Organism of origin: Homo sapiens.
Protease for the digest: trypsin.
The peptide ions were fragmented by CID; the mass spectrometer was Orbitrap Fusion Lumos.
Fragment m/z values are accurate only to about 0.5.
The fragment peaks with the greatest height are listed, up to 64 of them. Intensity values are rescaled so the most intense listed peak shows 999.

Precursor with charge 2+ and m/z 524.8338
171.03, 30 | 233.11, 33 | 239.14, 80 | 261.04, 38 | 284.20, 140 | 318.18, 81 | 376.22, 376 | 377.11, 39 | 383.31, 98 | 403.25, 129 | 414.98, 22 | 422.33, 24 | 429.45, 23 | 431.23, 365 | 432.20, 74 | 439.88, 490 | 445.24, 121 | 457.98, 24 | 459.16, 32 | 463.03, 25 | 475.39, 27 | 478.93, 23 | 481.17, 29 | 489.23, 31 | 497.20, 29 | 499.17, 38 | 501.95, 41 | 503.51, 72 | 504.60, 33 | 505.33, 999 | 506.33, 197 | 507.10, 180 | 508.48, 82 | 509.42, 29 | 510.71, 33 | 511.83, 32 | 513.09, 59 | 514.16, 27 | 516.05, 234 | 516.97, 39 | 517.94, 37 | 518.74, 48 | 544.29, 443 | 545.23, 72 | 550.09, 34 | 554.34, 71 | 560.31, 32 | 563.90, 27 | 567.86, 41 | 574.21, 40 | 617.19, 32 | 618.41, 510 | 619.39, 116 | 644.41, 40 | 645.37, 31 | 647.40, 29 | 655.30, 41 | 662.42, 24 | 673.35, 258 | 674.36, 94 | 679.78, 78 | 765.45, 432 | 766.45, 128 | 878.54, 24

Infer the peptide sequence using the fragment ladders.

The precursor m/z of 524.8338 at charge 2+ translates to a neutral mass of 1047.653 Da.

Reading from the C-terminal end, the y series starts at water plus a proton (19.018):
y1 376.22: +357.20 = K(+229.16)
y2 505.33: +129.11 = E
y3 618.41: +113.08 = L/I
y4 765.45: +147.04 = F
y5 878.54: +113.09 = L/I
Difference between MH+ and the last y ion: 170.12 = possibly A + V, or G + L/I

Beginning at a proton (1.007), read the b ions from the N-terminus:
b2 171.03: +170.02 = possibly A + V, or G + L/I
b3 284.20: +113.17 = L/I
b4 431.23: +147.03 = F
b5 544.29: +113.06 = L/I
b6 673.35: +129.06 = E
Last b ion to whole peptide (MH+, less water): 357.30 = K(+229.16)

What the steps support is [gap 170.02]LFLEK[TMT6plex]; they leave the rest open. L = Leu or Ile.

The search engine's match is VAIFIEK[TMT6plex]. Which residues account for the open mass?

- VA: calculated 170.106, observed 170.02
The peptide's calculated mass is 1047.653 Da.

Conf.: 0.99
Peaks accounted for: {"171.03": "b2", "284.20": "b3", "376.22": "y1", "377.11": "y1 iso1", "383.31": "y4++", "403.25": "a4", "431.23": "b4", "432.20": "b4 iso1", "439.88": "y5++", "505.33": "y2", "506.33": "y2 iso1", "516.05": "parent-H2O++", "544.29": "b5", "545.23": "b5 iso1", "618.41": "y3", "619.39": "y3 iso1", "655.30": "b6-H2O", "673.35": "b6", "674.36": "b6 iso1", "765.45": "y4", "766.45": "y4 iso1", "878.54": "y5"}